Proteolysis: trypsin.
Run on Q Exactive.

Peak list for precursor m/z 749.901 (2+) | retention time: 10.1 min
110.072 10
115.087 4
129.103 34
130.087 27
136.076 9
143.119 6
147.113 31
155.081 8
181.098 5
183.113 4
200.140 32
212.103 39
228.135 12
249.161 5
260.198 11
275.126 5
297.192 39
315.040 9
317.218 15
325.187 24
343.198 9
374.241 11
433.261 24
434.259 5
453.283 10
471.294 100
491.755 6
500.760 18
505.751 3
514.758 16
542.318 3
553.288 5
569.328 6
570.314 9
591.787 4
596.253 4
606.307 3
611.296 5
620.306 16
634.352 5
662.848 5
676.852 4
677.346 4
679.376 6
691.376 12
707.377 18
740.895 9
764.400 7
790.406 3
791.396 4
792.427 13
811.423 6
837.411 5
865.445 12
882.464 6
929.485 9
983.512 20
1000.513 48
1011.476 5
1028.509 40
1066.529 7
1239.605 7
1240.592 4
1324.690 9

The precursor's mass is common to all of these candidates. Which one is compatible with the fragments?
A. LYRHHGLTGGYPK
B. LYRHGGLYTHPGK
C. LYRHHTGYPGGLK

LYRHHTGYPGGLK, listed as C.

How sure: 99%
Fragment assignments: 471.294 -> y5, 1000.513 -> a8, 1028.509 -> b8, 212.103 -> int. PGG, 129.103 -> y1-H2O, 147.113 -> y1, 130.087 -> y1-NH3, 433.261 -> b3, 325.187 -> int. PGGL, 707.377 -> b5, 514.758 -> b8++, 620.306 -> b11++, 317.218 -> y3, 792.427 -> y8, 865.445 -> b7, 691.376 -> y7, 228.135 -> int. GGL, 374.241 -> y4, 260.198 -> y2, 110.072 -> H immonium, 740.895 -> precursor-H2O++, 136.076 -> Y immonium, 570.314 -> b4, 929.485 -> y9, 155.081 -> int. PG, 1239.605 -> b11, 679.376 -> a5, 249.161 -> a2, 553.288 -> b4-NH3, 275.126 -> int. HH, 1011.476 -> b8-NH3, 634.352 -> y6, 611.296 -> b11-H2O++, 791.396 -> b6-NH3, 676.852 -> b12++, 505.751 -> b8-H2O++, 790.406 -> b6-H2O, 542.318 -> a4